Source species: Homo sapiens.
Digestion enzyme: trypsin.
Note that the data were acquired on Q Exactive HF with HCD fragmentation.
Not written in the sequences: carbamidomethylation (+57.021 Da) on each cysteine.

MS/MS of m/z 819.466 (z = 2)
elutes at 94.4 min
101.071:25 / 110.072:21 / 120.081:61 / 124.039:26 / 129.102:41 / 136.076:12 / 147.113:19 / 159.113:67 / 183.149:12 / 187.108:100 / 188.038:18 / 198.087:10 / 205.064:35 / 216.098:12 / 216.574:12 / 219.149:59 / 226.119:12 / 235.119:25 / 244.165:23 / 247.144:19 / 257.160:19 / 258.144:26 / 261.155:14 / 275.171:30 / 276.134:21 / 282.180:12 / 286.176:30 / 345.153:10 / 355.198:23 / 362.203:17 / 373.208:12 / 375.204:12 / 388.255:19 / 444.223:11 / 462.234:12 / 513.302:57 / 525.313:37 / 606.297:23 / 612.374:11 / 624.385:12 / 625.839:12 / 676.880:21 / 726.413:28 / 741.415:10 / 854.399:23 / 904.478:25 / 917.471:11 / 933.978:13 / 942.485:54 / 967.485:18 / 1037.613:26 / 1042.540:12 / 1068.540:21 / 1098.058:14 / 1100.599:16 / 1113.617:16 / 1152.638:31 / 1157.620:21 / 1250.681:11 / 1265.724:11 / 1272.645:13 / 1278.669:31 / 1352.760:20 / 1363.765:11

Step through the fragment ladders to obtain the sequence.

The precursor ion (m/z 819.466, charge 2+) has a neutral mass of 1636.917 Da.

From a start of water plus a proton (19.018), the y ions read from the C-terminal end:
y1 147.113: +128.095 = K
y2 275.171: +128.058 = Q
y3 388.255: +113.084 = L/I
y4 525.313: +137.058 = H
y5 624.385: +99.072 = V
y? 1037.613: +413.228 = a gap (residues unknown)
y? 1152.638: +115.025 = D
y? 1265.724: +113.086 = L/I
y? 1352.760: +87.036 = S
From the last y ion to the whole peptide (MH+): 285.16 = a gap that could be V + W

The b ladder begins at 1.007 (a proton) and is read from the N-terminus:
b2 187.108: +186.101 = a gap that could be S + V
b3 286.176: +99.068 = V
b4 373.208: +87.032 = S
b? 1113.617: +740.409 = a gap (residues unknown)
b? 1250.681: +137.064 = H
b? 1363.765: +113.084 = L/I
Gap between the last b ion and the whole peptide (MH+, less water): 256.15 = a gap that could be K + Q

These singly charged ions give only part of the sequence: {186.101}VSLD{413.228}VHLQK. L is written for L/I.

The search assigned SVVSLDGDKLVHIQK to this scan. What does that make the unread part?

186.101: SV, 186.100 by calculation
413.228: GDKL, 413.227 by calculation
The whole peptide comes to 1636.915 Da, against 1636.917 measured.

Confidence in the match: 0.99
Identified fragments: imm Q = 101.07; imm H = 110.07; y1-H2O = 129.10; y1 = 147.11; a2 = 159.11; b2 = 187.11; y2-H2O = 257.16; y2-NH3 = 258.14; y2 = 275.17; b3 = 286.18; b4-H2O = 355.20; b4 = 373.21; y3 = 388.26; y4 = 525.31; y5 = 624.39; b12²⁺ = 625.84; y12²⁺ = 676.88; y13²⁺ = 726.41; y9 = 1037.61; b11 = 1113.62; y10 = 1152.64; b12 = 1250.68; y11 = 1265.72; y12 = 1352.76; b13 = 1363.77
Probably mixed in: VFQSLPHENKPLTLSNYQTNK (3+), giving b2 = 247.14; y2 = 261.16; y3 = 362.20; b3 = 375.20; b4 = 462.23; y7 = 854.40; y8 = 967.49; y11 = 1278.67